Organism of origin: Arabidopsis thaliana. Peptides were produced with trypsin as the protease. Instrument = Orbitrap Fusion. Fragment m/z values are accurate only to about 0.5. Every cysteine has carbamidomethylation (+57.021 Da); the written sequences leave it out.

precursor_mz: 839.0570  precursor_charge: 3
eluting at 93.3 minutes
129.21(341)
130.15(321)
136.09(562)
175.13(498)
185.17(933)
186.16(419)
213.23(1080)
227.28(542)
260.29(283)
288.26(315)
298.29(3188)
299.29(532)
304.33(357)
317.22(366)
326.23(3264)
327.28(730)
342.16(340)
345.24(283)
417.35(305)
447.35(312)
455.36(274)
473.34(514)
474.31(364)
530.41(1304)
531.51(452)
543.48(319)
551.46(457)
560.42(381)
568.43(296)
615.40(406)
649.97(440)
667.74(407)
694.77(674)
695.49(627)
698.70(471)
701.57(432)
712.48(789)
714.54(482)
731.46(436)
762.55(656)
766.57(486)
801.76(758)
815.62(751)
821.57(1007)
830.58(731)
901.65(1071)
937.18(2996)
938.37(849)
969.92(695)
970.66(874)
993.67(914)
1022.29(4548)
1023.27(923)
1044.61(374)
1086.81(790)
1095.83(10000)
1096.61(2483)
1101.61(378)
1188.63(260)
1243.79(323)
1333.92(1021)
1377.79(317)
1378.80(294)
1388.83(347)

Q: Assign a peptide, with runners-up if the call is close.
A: [+26.0157]-IWFGIATAHDFESHDDITEER
Probability correct: 85%

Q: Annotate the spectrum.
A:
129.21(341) [unknown]
130.15(321) [unknown]
136.09(562) [unknown]
175.13(498) [y1]
185.17(933) [unknown]
186.16(419) [unknown]
213.23(1080) [unknown]
227.28(542) [unknown]
260.29(283) [unknown]
288.26(315) [unknown]
298.29(3188) [a2]
299.29(532) [unknown]
304.33(357) [y2]
317.22(366) [unknown]
326.23(3264) [b2]
327.28(730) [unknown]
342.16(340) [unknown]
345.24(283) [unknown]
417.35(305) [unknown]
447.35(312) [unknown]
455.36(274) [b3-H2O]
473.34(514) [b3]
474.31(364) [unknown]
530.41(1304) [b4]
531.51(452) [b4 isotope]
543.48(319) [unknown]
551.46(457) [y9(2+)]
560.42(381) [unknown]
568.43(296) [unknown]
615.40(406) [unknown]
649.97(440) [unknown]
667.74(407) [unknown]
694.77(674) [unknown]
695.49(627) [unknown]
698.70(471) [unknown]
701.57(432) [unknown]
712.48(789) [unknown]
714.54(482) [b6]
731.46(436) [unknown]
762.55(656) [y6]
766.57(486) [unknown]
801.76(758) [unknown]
815.62(751) [unknown]
821.57(1007) [unknown]
830.58(731) [unknown]
901.65(1071) [y15(2+)]
937.18(2996) [y16(2+)]
938.37(849) [unknown]
969.92(695) [unknown]
970.66(874) [unknown]
993.67(914) [y17(2+)]
1022.29(4548) [y18(2+)]
1023.27(923) [unknown]
1044.61(374) [unknown]
1086.81(790) [unknown]
1095.83(10000) [y19(2+)]
1096.61(2483) [unknown]
1101.61(378) [y9]
1188.63(260) [y20(2+)]
1243.79(323) [unknown]
1333.92(1021) [unknown]
1377.79(317) [y11]
1378.80(294) [y11 isotope]
1388.83(347) [unknown]

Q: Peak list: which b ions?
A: b2, b3, b4 and b6.

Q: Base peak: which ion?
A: The peak at m/z 1095.83 is the ion y19(2+), which here means the last 19 residues (FGIATAHDFESHDDITEER), charge 2+.

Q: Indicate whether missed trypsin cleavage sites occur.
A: No site was missed.

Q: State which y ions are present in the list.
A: y1, y2, y6, y9, y11, y15, y16, y17, y18, y19 and y20.